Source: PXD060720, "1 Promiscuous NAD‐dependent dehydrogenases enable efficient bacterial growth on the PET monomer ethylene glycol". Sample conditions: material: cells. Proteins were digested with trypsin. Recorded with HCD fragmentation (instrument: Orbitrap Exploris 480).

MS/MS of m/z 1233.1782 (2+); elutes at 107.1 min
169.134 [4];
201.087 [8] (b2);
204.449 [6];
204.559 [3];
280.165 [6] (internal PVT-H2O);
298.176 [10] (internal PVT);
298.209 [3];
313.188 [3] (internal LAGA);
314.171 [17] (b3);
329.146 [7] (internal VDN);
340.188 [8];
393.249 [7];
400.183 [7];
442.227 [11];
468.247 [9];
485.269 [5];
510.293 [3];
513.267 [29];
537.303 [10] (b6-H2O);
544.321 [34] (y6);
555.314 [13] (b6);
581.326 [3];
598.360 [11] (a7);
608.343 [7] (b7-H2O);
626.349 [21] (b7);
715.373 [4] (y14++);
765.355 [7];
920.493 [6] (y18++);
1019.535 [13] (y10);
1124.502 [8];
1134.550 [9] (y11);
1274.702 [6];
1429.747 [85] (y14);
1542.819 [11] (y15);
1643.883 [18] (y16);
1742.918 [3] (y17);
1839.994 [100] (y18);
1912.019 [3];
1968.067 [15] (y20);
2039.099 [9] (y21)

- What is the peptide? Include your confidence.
  EALLAGAPVTLPVVDNFVDGAAVAR (confidence 0.99)

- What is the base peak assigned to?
  The signal at m/z 1839.994 is annotated y18: the last 18 residues (PVTLPVVDNFVDGAAVAR), charge 1+.

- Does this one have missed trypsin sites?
  Missed sites: 0.

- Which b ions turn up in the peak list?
  b2, b3, b6 and b7.

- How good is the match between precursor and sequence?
  The theoretical m/z is 1233.1736, which gives an error of +3.8 ppm.